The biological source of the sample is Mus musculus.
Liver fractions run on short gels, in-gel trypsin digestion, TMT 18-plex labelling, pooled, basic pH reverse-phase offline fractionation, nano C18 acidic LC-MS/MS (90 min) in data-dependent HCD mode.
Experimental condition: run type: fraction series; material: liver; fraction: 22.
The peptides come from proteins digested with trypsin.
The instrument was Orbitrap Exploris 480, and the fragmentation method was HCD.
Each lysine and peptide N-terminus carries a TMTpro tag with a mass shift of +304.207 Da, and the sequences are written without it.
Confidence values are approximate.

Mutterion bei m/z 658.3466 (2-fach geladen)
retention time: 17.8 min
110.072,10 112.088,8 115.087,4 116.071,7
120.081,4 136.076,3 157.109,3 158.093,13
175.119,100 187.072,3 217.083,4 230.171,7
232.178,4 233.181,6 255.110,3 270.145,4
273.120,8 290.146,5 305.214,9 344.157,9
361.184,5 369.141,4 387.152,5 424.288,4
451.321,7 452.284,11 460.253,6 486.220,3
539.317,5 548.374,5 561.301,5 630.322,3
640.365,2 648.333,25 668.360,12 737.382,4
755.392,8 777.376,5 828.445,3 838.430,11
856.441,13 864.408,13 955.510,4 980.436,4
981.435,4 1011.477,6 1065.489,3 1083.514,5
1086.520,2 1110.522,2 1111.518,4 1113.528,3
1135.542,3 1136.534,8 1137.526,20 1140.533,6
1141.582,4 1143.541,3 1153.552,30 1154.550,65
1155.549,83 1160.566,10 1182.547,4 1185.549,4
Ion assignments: [(112.088, "R-NH3 immonium"), (120.081, "F immonium"), (157.109, "y1-H2O+"), (158.093, "y1-NH3+"), (175.119, "y1+"), (187.072, "int(AD)"), (217.083, "int(SE)"), (273.120, "y2-NH3+"), (290.146, "y2+"), (305.214, "intact tag"), (344.157, "y3-NH3+"), (361.184, "y3+"), (424.288, "a1+"), (452.284, "b1+"), (460.253, "y4+"), (539.317, "b2+"), (561.301, "y5+"), (630.322, "y6-H2O+"), (640.365, "a3+"), (648.333, "y6+"), (668.360, "b3+"), (737.382, "b4-H2O+"), (755.392, "b4+"), (777.376, "y7+"), (828.445, "a5+"), (838.430, "b5-H2O+"), (856.441, "b5+"), (864.408, "y8+"), (955.510, "b6+"), (1141.582, "b8+")]
What it could be:
  FSESTVADR [99%]
Molecular formula: C50[13C]7H91N13[15N]2O20 | Theoretical neutral mass: 1314.6740 Da | Precursor error: +3.5 ppm | Bond coverage: 8 of 8 | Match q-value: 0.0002 | Measured neutral mass: 1314.679 Da